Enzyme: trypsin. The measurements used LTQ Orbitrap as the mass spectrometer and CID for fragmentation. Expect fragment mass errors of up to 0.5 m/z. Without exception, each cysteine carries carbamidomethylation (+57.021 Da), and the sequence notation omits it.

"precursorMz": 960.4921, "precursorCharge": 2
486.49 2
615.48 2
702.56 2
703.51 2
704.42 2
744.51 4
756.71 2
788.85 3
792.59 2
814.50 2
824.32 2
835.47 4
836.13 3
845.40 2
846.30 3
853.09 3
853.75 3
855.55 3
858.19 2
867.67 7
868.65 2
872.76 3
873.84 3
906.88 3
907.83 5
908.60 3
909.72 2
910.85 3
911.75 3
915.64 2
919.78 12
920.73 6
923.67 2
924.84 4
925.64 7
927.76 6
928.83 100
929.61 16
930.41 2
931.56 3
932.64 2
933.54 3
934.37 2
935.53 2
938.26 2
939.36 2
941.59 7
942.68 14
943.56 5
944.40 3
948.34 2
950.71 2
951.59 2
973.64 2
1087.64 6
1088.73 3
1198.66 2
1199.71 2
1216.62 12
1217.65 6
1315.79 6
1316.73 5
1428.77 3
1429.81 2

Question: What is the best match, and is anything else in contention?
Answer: GESAM(ox)LVENTKEEVIVR
Confidence in the match: near certain

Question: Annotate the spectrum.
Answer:
486.49  y4
744.51  y6
855.55  y7-NH3
867.67  y15 2+
1087.64  y9
1088.73  y9 isotope
1199.71  y10-NH3
1216.62  y10
1217.65  y10 isotope
1315.79  y11
1316.73  y11 isotope
1428.77  y12
1429.81  y12 isotope

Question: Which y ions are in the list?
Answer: y4, y6, y9, y10, y11, y12 and y15.

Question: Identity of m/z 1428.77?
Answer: The ion y12 accounts for m/z 1428.77: the last 12 residues (LVENTKEEVIVR), charge 1+.

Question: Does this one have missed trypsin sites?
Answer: No cut occurred after K11, so the count is 1.

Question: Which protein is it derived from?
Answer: Reticulon-4 (Rtn4, Q99P72), residues 294 to 310.